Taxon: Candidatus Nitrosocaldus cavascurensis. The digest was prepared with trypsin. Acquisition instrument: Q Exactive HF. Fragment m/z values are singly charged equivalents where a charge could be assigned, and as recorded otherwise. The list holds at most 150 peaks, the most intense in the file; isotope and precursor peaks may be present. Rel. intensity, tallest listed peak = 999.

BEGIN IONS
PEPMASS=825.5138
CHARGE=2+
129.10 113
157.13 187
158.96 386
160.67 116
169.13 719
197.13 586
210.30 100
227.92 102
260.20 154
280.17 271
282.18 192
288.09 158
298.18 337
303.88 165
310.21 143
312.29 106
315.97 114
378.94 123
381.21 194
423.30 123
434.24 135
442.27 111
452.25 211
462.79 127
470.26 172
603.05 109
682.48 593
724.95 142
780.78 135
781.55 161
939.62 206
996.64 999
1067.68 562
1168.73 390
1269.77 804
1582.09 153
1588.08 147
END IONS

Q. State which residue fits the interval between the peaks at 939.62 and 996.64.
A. A residue mass of 57.02, that of glycine (G), matches the observed gap of 57.02.

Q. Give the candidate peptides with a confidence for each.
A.
1) AIPVTTAGGTVPVLILK	99%

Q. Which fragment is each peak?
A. y2 (260.20), y6 (682.48), y7 (781.55), y9 (939.62), y10 (996.64), y11 (1067.68), y12 (1168.73), y13 (1269.77), b3 (282.18), y1-H2O (129.10), a2 (157.13), int PV-CO (169.13), int PV (197.13), int PVT-H2O (280.17), int PVT (298.18), int IPV (310.21), int PVLI (423.30), int PVTTA (470.26)

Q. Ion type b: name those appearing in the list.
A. b3.

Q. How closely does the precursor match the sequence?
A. Taking 825.5136 as the calculated m/z, the error equals +0.2 ppm.